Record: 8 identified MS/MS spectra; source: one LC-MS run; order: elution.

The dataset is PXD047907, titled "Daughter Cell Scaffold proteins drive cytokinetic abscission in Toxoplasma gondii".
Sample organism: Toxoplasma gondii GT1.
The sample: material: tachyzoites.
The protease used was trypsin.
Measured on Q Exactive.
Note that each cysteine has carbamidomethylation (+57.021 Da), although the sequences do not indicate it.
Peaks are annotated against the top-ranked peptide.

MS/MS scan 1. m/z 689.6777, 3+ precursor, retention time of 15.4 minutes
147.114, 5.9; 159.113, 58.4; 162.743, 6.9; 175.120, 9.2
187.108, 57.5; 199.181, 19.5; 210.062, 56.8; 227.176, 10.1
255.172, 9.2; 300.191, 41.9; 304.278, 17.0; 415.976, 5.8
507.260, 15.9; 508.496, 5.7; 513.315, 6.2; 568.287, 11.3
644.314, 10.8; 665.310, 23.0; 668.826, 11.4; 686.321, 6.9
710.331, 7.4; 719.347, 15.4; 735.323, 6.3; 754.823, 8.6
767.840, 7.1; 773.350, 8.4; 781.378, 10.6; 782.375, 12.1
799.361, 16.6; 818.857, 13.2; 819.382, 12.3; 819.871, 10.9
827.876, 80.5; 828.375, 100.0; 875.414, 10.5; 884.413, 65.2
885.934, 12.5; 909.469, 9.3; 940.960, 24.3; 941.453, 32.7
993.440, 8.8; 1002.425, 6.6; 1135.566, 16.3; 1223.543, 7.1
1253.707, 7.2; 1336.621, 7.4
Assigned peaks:
147.114,y1
159.113,a2
187.108,b2
199.181,internal II-28
227.176,internal II
300.191,b3
507.260,y4
568.287,y9^2
644.314,y5
668.826,y12^2
710.331,y13-18^2
719.347,y13^2
781.378,y6
799.361,y14^2
818.857,y15-18^2
827.876,y15^2
828.375,y15^2 13C
875.414,y16-18^2
884.413,y16^2
909.469,y7
940.960,y17^2
1135.566,y9
1336.621,y12
Interpretation: SVIIGCTGGSPEKHHCTVK
Confidence in the match: 99%
Modifications: only the fixed ones; Cleavages seen: 12 of 18; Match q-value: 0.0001

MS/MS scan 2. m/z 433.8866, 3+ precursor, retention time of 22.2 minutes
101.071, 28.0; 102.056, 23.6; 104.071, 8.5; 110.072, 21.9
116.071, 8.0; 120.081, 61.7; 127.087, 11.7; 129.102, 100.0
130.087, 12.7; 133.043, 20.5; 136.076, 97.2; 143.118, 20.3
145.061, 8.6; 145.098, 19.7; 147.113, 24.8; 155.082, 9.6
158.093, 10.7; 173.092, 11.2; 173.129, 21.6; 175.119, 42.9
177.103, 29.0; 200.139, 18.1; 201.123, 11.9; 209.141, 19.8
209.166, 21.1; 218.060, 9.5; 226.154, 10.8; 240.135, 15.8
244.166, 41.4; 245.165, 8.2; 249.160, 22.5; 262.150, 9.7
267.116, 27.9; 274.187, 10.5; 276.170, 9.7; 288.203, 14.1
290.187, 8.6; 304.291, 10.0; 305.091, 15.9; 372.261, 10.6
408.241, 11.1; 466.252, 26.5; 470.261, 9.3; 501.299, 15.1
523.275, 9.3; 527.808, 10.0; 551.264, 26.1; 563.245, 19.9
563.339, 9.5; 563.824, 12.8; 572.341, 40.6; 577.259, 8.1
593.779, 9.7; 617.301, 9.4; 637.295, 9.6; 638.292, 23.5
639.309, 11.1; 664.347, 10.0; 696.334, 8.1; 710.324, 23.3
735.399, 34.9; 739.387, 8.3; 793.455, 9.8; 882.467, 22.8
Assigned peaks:
102.056,E immonium
120.081,F immonium
129.102,y1-18
130.087,y1-17
133.043,C(cam) immonium
136.076,Y immonium
147.113,y1
173.129,a2
201.123,b2
226.154,y2-18
240.135,b3-18
244.166,y2
305.091,internal SGC
372.261,y3
501.299,y4
572.341,y5
593.779,y10^2
735.399,y6
882.467,y7
Interpretation: LSGCFYAEKPK
Confidence in the match: 99%
Modifications: only the fixed ones; Cleavages seen: 9 of 10; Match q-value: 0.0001

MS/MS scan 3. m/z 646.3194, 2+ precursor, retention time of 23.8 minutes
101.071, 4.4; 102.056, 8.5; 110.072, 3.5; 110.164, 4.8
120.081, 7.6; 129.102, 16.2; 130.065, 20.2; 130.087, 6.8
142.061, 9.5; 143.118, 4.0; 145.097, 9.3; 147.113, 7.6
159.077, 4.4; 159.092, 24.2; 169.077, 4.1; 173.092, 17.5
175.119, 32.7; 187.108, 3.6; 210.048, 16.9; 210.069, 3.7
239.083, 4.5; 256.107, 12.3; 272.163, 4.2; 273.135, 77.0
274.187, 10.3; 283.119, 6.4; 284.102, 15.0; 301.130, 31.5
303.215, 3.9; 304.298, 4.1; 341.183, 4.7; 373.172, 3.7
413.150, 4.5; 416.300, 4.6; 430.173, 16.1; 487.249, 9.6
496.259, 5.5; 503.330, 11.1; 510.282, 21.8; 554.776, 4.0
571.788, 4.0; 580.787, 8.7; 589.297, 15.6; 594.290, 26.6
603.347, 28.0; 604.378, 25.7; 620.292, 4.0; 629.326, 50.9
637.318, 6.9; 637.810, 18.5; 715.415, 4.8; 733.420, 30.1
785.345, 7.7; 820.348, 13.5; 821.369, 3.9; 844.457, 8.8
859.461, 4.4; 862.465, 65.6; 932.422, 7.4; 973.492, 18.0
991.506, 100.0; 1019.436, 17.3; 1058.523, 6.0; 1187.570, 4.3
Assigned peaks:
102.056,E immonium
159.092,W immonium
175.119,y1
273.135,a2
283.119,b2-18
284.102,b2-17
301.130,b2
303.215,y2
413.150,b3-17
416.300,y3
430.173,b3
487.249,y8-18^2
496.259,y8^2
503.330,y4
580.787,y9-17^2
589.297,y9^2
604.378,y5
637.318,parent-18^2
637.810,parent-17^2
715.415,y6-18
733.420,y6
844.457,y7-18
862.465,y7
973.492,y8-18
991.506,y8
Interpretation: NWEEETSLKR
Confidence in the match: 99%
Modifications: none; Cleavages seen: 9 of 9; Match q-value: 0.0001

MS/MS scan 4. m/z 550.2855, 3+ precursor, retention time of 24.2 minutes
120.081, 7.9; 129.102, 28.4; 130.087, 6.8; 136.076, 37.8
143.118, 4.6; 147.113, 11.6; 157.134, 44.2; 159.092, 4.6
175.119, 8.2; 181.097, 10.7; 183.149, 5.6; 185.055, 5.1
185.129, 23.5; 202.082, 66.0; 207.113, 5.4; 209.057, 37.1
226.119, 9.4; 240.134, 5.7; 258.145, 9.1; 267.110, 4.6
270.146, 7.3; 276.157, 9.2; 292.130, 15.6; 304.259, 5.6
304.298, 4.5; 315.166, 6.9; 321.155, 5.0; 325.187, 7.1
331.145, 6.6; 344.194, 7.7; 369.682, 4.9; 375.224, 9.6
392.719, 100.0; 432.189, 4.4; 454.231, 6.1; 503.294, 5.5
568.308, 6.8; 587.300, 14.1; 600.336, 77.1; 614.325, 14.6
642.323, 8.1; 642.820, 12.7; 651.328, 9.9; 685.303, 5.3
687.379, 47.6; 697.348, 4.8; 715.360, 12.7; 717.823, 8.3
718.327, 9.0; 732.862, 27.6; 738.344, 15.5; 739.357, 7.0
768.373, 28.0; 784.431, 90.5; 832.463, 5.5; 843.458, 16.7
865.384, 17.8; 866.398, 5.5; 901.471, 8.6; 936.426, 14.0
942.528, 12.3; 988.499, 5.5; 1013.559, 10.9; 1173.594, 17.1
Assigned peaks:
129.102,y1-18
130.087,y1-17
136.076,Y immonium
147.113,y1
157.134,a2
185.129,b2
258.145,y2-18
276.157,y2
325.187,internal PQV
331.145,internal CAV
375.224,y3
454.231,internal PQVE
587.300,y10^2
600.336,y5
642.323,y11-18^2
642.820,y11-17^2
651.328,y11^2
697.348,y6-18
715.360,y6
732.862,y12^2
768.373,y13^2
843.458,y7
942.528,y8
1013.559,y9
1173.594,y10
Interpretation: LAYQCAVKDPQVEK
Confidence in the match: 99%
Modifications: only the fixed ones; Cleavages seen: 12 of 13; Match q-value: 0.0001
Likely also present: SNLPPSSIAGR (2+), giving y1 175.119, b2 202.082, b3 315.166, y5 503.294, y7 687.379, y8 784.431

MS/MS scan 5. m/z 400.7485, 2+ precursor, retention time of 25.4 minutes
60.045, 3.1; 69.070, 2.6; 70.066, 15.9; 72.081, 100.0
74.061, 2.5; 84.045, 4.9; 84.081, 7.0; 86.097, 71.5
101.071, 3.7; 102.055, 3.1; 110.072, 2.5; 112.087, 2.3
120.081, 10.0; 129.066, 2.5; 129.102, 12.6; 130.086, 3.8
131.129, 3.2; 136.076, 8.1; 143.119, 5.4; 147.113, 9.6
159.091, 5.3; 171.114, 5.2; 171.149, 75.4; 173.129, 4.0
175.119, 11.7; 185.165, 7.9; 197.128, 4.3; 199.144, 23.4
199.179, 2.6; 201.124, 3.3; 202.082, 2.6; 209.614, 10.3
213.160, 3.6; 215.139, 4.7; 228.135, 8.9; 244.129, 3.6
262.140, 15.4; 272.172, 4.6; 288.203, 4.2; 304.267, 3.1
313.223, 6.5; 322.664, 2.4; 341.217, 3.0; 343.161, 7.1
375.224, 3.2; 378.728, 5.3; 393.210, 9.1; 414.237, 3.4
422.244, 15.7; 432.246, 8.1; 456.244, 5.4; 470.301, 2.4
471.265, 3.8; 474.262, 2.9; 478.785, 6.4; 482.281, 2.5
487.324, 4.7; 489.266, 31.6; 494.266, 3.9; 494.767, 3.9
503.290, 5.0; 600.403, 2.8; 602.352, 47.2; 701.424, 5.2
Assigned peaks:
72.081,V immonium
84.081,K-17 immonium
86.097,L/I immonium
129.102,y1-18
130.086,y1-17
143.119,internal IG-28
147.113,y1
171.114,internal IG
171.149,a2
185.165,internal VI-28
199.144,b2
213.160,internal VI
228.135,internal IGG
244.129,y2-18
262.140,y2
341.217,internal IGGL
343.161,internal GGLD
375.224,y3
414.237,y4-18
432.246,y4
489.266,y5
602.352,y6
701.424,y7
Interpretation: VVIGGLDK
Confidence in the match: 99%
Modifications: none; Cleavages seen: 7 of 7; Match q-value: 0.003

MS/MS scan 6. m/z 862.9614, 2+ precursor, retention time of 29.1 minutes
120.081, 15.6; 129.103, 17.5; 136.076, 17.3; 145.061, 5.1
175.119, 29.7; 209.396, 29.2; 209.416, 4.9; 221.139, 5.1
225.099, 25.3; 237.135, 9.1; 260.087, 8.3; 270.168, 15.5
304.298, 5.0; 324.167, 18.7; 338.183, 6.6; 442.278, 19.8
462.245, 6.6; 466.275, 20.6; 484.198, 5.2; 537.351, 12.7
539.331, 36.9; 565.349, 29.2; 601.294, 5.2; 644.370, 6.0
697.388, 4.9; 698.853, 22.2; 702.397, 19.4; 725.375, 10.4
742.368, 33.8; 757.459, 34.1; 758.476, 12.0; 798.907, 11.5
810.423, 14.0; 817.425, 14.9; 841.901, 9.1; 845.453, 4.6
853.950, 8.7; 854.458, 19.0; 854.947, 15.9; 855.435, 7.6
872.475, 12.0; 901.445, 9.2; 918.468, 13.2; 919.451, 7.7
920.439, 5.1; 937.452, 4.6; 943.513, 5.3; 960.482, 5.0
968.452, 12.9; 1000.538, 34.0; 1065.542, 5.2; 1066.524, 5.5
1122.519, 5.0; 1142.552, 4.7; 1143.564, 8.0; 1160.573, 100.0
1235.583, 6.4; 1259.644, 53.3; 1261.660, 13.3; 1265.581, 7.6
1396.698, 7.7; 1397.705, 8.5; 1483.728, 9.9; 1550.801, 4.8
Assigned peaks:
175.119,y1
225.099,internal SH
237.135,internal HV
324.167,internal SHV
338.183,internal LSH
466.275,b4
484.198,internal SHVC
537.351,a5
565.349,b5
644.370,y5
698.853,y12^2
725.375,b6
742.368,y13^2
757.459,y6
798.907,y14^2
853.950,parent-18^2
854.458,parent-17^2
872.475,y7
943.513,y8
968.452,b9
1000.538,y9
1142.552,y10-18
1160.573,y10
1259.644,y11
1396.698,y12
1397.705,y12 13C
1483.728,y13
1550.801,b14
Interpretation: KLSHVCGADLNILER
Confidence in the match: 99%
Modifications: only the fixed ones; Cleavages seen: 11 of 14; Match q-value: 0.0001

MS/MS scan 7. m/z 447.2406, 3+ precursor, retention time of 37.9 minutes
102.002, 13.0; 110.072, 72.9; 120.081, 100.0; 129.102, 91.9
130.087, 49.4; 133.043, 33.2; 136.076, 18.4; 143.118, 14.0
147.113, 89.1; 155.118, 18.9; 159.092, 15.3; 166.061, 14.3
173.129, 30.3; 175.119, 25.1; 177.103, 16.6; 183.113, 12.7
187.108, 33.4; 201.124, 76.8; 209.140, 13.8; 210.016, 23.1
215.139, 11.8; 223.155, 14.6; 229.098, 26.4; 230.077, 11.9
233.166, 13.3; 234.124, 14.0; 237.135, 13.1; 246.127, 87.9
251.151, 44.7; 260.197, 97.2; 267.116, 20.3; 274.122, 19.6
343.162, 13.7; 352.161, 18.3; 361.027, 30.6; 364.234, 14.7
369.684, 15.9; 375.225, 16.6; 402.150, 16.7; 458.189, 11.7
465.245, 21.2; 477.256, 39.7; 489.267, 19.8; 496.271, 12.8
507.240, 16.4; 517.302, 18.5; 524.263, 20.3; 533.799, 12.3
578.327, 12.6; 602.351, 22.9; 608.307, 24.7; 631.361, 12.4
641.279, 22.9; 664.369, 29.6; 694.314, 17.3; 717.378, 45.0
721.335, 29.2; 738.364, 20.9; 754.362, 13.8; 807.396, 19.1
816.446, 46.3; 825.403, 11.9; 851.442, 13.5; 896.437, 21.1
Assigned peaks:
110.072,H immonium
129.102,y1-18
130.087,y1-17
133.043,a1
147.113,y1
209.140,internal HV-28
223.155,internal LH-28
230.077,internal ND
237.135,internal HV
246.127,a2
251.151,internal LH
260.197,y2
274.122,b2
343.162,internal DLN
352.161,internal HVD
364.234,internal LLH
369.684,b6^2
375.225,y3
458.189,internal DLND
465.245,internal LHVD
477.256,y8^2
489.267,y4
496.271,a4
524.263,b4
533.799,y9^2
602.351,y5
717.378,y6
738.364,b6
816.446,y7
851.442,b7
Interpretation: CLLHVDLNDLK
Confidence in the match: 99%
Modifications: only the fixed ones; Cleavages seen: 9 of 10; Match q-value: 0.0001

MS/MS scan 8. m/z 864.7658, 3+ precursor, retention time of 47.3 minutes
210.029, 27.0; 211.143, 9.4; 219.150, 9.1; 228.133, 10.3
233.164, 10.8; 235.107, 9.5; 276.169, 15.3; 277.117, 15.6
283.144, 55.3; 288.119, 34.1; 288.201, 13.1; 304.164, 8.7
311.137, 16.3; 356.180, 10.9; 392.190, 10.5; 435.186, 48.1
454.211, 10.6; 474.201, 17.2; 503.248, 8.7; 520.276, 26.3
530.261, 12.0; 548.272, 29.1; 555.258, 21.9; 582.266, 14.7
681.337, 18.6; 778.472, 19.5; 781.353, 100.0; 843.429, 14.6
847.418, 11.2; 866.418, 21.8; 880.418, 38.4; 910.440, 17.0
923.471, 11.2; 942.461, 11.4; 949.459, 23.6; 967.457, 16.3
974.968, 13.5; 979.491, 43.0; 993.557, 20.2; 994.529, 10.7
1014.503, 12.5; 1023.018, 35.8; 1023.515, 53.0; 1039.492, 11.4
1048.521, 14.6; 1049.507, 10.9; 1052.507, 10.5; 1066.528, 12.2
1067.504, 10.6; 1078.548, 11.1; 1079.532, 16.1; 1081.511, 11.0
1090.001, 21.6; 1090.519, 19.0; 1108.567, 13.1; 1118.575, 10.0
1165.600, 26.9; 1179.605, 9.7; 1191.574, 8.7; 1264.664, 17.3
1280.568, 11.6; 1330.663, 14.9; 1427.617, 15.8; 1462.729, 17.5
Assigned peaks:
288.119,b3
392.190,y4
435.186,b4
454.211,internal PPCV
520.276,a5
530.261,b5-18
548.272,b5
555.258,y5
582.266,internal PPCVQ
681.337,internal PPCVQV
781.353,y7
880.418,y8
979.491,y9
1014.503,y19-17^2
1023.018,y19^2
1023.515,y19^2 13C
1078.548,y10
1179.605,y11
Interpretation: TGEFIPPCVQVGQTVVVPEYGGMK
Confidence in the match: 90%
Modifications: only the fixed ones; Cleavages seen: 10 of 23; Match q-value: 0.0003